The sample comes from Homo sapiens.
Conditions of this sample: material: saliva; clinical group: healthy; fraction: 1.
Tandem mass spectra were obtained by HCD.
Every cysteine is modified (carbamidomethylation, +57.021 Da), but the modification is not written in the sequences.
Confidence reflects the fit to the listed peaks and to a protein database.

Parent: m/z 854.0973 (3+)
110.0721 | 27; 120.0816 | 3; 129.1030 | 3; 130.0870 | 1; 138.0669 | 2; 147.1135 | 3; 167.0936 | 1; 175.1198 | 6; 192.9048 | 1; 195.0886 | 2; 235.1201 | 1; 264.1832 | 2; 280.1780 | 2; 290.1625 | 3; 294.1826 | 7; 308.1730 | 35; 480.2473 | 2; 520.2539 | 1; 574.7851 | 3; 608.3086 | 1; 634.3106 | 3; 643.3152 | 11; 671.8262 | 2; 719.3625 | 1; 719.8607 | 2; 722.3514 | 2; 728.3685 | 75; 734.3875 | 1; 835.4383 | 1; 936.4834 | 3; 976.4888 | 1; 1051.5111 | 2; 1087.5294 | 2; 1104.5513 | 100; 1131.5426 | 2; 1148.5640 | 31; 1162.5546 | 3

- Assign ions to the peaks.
  - 147.1135: y(1)
- 294.1826: y(2)
- 480.2473: y(4)
- 608.3086: y(5)
- 722.3514: y(6)
- 835.4383: y(7)
- 936.4834: y(8)
- 1051.5111: y(9)
- 1148.5640: y(10)
- 574.7851: y(10)++
- 643.3152: y(11)++
- 671.8262: y(12)++
- 728.3685: y(13)++
- 129.1030: y(1)-H2O
- 130.0870: y(1)-NH3
- 1131.5426: y(10)-NH3
- 634.3106: y(11)-H2O++
- 719.3625: y(13)-H2O++
- 719.8607: y(13)-NH3++
- 1087.5294: b(9)-H2O
- 167.0936: internal GH-CO
- 195.0886: internal GH
- 235.1201: internal HP
- 308.1730: internal LGH
- 110.0721: Imm-H
- 120.0816: Imm-F

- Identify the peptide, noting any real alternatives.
  NTFHQYSVKLGHPDTLNQGEFK [99%]